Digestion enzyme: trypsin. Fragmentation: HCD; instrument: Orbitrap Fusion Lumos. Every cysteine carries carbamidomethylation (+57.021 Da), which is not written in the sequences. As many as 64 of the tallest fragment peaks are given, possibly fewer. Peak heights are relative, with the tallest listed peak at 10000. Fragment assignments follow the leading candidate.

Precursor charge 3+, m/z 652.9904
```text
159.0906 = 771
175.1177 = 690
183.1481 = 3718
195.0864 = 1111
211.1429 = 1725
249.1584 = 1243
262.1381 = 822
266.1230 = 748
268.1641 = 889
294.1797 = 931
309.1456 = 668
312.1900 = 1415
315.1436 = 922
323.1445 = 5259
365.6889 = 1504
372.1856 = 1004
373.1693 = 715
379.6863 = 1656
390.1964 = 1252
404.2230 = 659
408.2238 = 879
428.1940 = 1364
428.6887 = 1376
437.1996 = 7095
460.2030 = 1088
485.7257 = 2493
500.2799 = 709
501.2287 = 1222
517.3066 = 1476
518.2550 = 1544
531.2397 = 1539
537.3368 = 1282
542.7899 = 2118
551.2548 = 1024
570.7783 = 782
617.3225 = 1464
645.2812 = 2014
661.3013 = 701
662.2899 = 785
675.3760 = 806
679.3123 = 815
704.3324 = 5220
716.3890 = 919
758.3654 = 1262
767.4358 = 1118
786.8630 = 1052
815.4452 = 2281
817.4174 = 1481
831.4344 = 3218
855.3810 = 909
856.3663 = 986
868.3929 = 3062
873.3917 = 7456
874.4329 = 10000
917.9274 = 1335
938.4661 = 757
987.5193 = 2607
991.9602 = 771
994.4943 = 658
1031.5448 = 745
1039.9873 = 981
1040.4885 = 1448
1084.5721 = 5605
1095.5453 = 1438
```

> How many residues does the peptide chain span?
It contains 17 residues.

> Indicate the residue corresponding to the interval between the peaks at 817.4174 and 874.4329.
The distance between the peaks is 57.0155, which fits the residue mass of glycine (G), 57.0215.

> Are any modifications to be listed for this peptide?
Negative.

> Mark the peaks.
159.0906: immonium W, 183.1481: internal PL-CO, 195.0864: b2, 211.1429: internal PL, 262.1381: y2, 266.1230: b5++, 268.1641: internal PLG, 315.1436: internal WQ, 323.1445: b3, 372.1856: y3-H2O, 373.1693: y3-NH3, 379.6863: b7++, 390.1964: y3, 428.1940: b8-H2O++, 428.6887: b8-NH3++, 437.1996: b8++, 460.2030: b4, 485.7257: b9++, 501.2287: y4-NH3, 518.2550: y4, 531.2397: b5, 542.7899: y9++, 570.7783: b11++, 645.2812: b6, 704.3324: y5, 758.3654: b7, 817.4174: y6, 855.3810: b8-H2O, 856.3663: b8-NH3, 873.3917: b8, 874.4329: y7, 987.5193: y8, 1084.5721: y9

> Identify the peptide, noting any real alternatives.
GHQHANLDPLGLWQQDK
Probability correct: 99%

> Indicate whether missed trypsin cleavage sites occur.
None present.

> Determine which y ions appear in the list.
y2, y3, y4, y5, y6, y7, y8 and y9.